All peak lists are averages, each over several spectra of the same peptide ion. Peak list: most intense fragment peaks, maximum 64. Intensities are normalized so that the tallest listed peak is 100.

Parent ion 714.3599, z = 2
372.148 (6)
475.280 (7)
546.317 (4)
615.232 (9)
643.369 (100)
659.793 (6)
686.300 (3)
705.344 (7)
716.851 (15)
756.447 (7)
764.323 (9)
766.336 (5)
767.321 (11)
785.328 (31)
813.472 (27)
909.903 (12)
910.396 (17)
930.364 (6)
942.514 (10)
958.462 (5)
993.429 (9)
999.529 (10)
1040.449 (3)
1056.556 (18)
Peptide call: AGGGEGGEGIPASQLK (99%)
PTMs: none | Chemical formula: C59H98N18O23 | Calculated monoisotopic mass: 1426.7052 Da | Intensity explained: 74% | Cleavages seen: 9 of 15 | Stretches of unproven order: A1-E5, Q14-K16
What each peak is:
372.148	b5
475.280	y4
546.317	y5
615.232	b8
643.369	y6
705.344	prec-H2O²⁺
756.447	y7
767.321	b10-H2O
785.328	b10
813.472	y8
942.514	y9
999.529	y10
1040.449	b13
1056.556	y11

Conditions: Source species: Zea mays. Spectra were acquired by CID fragmentation.